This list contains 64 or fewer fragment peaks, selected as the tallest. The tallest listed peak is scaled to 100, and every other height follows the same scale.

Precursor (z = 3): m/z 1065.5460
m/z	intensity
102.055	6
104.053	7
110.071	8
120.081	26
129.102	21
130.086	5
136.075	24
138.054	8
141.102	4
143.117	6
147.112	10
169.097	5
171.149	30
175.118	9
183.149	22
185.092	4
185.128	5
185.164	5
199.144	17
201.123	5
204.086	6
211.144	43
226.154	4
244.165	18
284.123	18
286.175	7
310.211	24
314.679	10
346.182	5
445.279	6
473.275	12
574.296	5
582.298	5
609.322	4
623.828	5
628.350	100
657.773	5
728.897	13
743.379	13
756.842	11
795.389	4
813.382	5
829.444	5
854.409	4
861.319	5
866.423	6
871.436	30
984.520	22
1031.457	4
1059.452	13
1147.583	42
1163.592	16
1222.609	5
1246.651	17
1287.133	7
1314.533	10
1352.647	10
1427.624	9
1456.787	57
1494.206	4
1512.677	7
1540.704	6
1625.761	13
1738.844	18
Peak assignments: 175.118: y1 +R; 346.182: y3 +GN; 628.350: y5 +PK[Carbamidomethyl]; 314.679: y5++; 743.379: y6 +D; 871.436: y7 +Q; 984.520: y8 +I; 1147.583: y9 +Y; 574.296: y9++; 1246.651: y10 +V; 623.828: y10++; 1456.787: y12 +PL; 728.897: y12++; 199.144: b2 +VV; 286.175: b3 +S; 1059.452: b9; 1512.677: b13; 756.842: b13++; 1625.761: b14 +L; 813.382: b14++; 1738.844: b15 +I; 854.409: y7-NH3; 171.149: a2; 1031.457: a9; 183.149: int(PL-CO); 211.144: int(PL); 310.211: int(PLV); 473.275: int(PLVY); 102.055: immonium E; 104.053: immonium M; 110.071: immonium H; 120.081: immonium F; 136.075: immonium Y
Top hit: VVSMDENFHPLNELIPLVYIQDPK[Carbamidomethyl]GNR
Assignment confidence: medium
Other candidates: -
Measured neutral mass: 3193.616 Da

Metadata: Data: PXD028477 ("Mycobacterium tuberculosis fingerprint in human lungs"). Species listed for the study: Homo sapiens and Mycobacterium tuberculosis H37Rv. Recorded for this sample: material: exhaled breath condensate; extract: total protein, trypsin digest. The enzyme used for digestion was trypsin. Spectrometer: Q Exactive HF-X.